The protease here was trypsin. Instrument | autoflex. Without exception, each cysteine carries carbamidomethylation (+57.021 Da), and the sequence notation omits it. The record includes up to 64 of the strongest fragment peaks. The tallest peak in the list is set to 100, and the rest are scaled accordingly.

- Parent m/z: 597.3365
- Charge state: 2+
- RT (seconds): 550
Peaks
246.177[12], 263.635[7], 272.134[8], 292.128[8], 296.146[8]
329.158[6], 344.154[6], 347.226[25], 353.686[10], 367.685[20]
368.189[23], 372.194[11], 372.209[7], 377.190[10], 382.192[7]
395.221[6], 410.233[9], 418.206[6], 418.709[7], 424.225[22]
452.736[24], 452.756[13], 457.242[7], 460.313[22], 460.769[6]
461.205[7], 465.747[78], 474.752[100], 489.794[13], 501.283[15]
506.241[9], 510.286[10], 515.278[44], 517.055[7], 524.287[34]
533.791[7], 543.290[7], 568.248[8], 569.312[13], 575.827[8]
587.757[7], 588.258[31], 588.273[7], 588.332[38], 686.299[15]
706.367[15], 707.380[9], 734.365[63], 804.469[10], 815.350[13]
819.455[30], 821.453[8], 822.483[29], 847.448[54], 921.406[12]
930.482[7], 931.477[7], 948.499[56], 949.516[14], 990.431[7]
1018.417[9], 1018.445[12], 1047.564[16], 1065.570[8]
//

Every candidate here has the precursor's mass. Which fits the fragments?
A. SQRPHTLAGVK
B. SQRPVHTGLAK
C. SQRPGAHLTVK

C
b and y ions matched: 8 for A, 5 for B and 14 for C.

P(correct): 0.99
Assigned peaks:
- 246.18: y2
- 263.64: b5^2
- 347.23: y3
- 367.69: b7^2
- 372.19: b3
- 424.23: b8^2
- 460.31: y4
- 465.75: b9-H2O^2
- 474.75: b9^2
- 489.79: y9^2
- 515.28: b10-H2O^2
- 524.29: b10^2
- 588.33: parent-H2O^2
- 706.37: a7
- 734.37: b7
- 804.47: y8-H2O
- 819.46: a8
- 822.48: y8
- 847.45: b8
- 930.48: b9-H2O
- 931.48: b9-NH3
- 948.50: b9
- 1047.56: b10